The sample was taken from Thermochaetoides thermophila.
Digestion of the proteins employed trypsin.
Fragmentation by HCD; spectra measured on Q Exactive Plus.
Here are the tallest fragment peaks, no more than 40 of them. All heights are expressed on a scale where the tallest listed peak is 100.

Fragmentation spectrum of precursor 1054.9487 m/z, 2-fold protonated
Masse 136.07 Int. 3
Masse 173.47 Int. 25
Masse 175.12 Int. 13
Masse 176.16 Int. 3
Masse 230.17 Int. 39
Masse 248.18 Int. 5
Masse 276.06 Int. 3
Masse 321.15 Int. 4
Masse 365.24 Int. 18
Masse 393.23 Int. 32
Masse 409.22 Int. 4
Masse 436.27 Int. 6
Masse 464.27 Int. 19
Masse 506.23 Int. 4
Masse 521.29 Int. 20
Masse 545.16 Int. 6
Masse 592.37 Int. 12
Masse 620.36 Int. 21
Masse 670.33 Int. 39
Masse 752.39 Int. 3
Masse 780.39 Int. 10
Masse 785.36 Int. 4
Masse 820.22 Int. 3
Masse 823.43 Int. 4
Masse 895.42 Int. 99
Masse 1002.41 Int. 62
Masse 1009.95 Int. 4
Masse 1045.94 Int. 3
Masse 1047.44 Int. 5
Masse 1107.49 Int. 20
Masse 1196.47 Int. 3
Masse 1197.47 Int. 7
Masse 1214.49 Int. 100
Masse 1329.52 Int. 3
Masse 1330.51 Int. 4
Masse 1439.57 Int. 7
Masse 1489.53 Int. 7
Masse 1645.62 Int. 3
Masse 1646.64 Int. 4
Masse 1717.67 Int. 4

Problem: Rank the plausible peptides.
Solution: {"(tmt)-YAGVC(cam)DPDGC(cam)DFNAYR": "99%"}

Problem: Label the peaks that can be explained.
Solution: imm(Y) 136.07, y1 175.12, tag ion 230.17, internal C(cam)D 276.06, y2-NH3 321.15, a1 365.24, b1 393.23, y3 409.22, a2 436.27, b2 464.27, y4-NH3 506.23, b3 521.29, internal PDGC(cam)D 545.16, a4 592.37, b4 620.36, y5 670.33, a5 752.39, b5 780.39, y6 785.36, b6 895.42, y8 1002.41, prec-H2O 2+ 1045.94, b8 1107.49, y10-H2O 1196.47, y10-NH3 1197.47, y10 1214.49, y11 1329.52, y11 isotope 1330.51, b11 1439.57, y12 1489.53

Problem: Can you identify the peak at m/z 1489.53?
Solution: m/z 1489.53, ion y12, the last 12 residues (CDPDGCDFNAYR), charge 1+.